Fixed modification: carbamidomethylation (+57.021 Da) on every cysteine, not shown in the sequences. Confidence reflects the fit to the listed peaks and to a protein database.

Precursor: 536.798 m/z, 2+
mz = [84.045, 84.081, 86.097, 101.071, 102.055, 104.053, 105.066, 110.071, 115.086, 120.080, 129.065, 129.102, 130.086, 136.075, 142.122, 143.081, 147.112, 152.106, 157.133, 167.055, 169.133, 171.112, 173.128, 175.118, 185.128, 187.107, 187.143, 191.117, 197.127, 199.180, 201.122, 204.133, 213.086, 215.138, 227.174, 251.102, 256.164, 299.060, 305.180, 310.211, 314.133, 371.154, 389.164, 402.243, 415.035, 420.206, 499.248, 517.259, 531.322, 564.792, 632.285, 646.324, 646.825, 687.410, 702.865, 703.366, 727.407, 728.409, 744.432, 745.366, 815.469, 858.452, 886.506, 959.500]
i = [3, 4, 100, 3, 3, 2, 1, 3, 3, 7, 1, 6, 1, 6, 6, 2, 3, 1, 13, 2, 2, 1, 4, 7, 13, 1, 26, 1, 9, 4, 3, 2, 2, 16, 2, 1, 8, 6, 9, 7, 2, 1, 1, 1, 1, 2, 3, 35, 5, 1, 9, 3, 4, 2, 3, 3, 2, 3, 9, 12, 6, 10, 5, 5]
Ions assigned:
147.112: y1 +K
204.133: y2 +G
305.180: y3 +T
420.206: y4 +D
517.259: y5 +P
632.285: y6 +D
745.366: y7 +L
858.452: y8 +I
959.500: y9 +T
215.138: b2 +IT
129.102: y1-H2O
130.086: y1-NH3
187.107: y2-NH3
499.248: y5-H2O
197.127: b2-H2O
310.211: b3-H2O
187.143: a2
199.180: IL-CO internal
213.086: DP internal
227.174: IL internal
314.133: PDT internal
371.154: PDTG internal
84.081: K-NH3 immonium
86.097: L/I immonium
Candidates:
#1 ITILDPDTGK - firm
Monoisotopic mass: 1071.5812 Da
Explained intensity: 64%
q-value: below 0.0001
Neutral mass: 1071.581 Da

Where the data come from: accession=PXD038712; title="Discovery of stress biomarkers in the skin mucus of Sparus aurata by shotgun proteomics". Organism: Sparus aurata. Experimental condition: material: skin mucus; treatment: hypoxia. Proteolysis: trypsin. The spectra were recorded on Q Exactive.